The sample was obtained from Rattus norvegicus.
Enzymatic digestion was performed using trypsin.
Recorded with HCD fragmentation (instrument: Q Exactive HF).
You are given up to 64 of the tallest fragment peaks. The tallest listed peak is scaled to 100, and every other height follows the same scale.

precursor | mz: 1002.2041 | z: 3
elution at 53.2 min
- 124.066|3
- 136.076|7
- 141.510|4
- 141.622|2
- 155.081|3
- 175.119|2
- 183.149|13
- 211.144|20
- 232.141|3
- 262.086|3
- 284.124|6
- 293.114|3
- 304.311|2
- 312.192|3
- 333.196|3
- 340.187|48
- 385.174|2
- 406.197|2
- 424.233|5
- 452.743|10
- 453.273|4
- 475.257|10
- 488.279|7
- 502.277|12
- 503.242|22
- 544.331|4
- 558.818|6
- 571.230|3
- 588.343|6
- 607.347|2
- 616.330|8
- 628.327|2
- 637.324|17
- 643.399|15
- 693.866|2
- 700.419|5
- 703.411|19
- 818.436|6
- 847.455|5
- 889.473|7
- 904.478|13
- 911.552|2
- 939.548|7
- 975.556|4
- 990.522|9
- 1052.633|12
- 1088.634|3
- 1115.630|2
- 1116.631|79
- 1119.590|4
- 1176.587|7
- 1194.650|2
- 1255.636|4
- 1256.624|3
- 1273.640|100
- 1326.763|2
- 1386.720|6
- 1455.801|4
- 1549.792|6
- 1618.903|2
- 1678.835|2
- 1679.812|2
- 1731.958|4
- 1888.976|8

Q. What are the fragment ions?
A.
175.119: y1
232.141: y2
703.411: y7
818.436: y8
889.473: y9
990.522: y10
1176.587: y12
1273.640: y13
637.324: y13++
1386.720: y14
693.866: y14++
1549.792: y15
1678.835: y16
1888.976: y18
544.331: b3
643.399: b4
700.419: b5
847.455: b6
904.478: b7
1116.631: b9
1326.763: b11
1455.801: b12
1731.958: b14
1255.636: y13-H2O
1256.624: y13-NH3
939.548: b8-CH4SO
1052.633: b9-CH4SO
1088.634: a9
155.081: int PG
183.149: int IP-CO
211.144: int IP
262.086: int GM(+15.99)G
284.124: int PGE
293.114: int EY
340.187: int PLE
385.174: int PGET
406.197: int LEY
453.273: int IPLE
616.330: int PLEYL
136.076: immonium Y

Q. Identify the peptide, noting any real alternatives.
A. (+229.16)-SNLVGM(+15.99)GVIPLEYLPGETADSLGLTGR - very strong